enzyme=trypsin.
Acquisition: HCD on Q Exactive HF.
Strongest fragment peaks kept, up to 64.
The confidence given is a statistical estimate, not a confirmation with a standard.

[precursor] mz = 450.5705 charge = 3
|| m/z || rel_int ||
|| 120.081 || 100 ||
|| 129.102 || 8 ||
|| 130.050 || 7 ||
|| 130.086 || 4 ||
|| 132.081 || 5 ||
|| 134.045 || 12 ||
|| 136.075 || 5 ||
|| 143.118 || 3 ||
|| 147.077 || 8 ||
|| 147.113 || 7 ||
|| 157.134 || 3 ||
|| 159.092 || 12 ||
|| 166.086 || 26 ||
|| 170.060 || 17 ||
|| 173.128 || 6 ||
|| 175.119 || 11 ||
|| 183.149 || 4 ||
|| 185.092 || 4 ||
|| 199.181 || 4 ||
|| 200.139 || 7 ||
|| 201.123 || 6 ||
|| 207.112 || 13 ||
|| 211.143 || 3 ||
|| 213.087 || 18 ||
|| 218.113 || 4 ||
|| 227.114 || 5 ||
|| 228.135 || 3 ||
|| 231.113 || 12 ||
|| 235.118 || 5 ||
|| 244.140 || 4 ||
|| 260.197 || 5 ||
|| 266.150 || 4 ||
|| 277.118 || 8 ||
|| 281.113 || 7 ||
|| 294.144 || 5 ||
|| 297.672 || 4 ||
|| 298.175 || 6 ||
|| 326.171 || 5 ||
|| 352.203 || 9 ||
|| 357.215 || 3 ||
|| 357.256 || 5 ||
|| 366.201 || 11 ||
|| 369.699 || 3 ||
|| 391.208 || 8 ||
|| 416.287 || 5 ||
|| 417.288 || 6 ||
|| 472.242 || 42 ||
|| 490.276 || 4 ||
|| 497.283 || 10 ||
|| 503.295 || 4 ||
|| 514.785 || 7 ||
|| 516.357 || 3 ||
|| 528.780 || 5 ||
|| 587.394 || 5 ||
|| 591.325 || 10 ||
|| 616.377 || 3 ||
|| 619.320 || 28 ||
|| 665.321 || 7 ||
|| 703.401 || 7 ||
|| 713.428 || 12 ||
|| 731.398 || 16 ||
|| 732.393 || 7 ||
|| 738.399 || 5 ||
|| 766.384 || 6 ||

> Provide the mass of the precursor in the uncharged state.
The neutral mass is 1348.690 Da, from (m/z − 1.00728) × 3.

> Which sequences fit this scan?
SRPGVPHPDIQF
Confidence: secure

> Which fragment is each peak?
| m/z | ion |
|---|---|
| 120.081 | imm F |
| 166.086 | y1 |
| 185.092 | PD-CO internal |
| 213.087 | PD internal |
| 227.114 | b2-NH3 |
| 235.118 | PH internal |
| 244.140 | b2 |
| 277.118 | y2-NH3 |
| 294.144 | y2 |
| 297.672 | b6^2 |
| 326.171 | PDI internal |
| 366.201 | b7^2 |
| 391.208 | GVPH internal |
| 472.242 | b9^2 |
| 497.283 | b5 |
| 528.780 | b10^2 |
| 619.320 | y5 |
| 703.401 | a7 |
| 731.398 | b7 |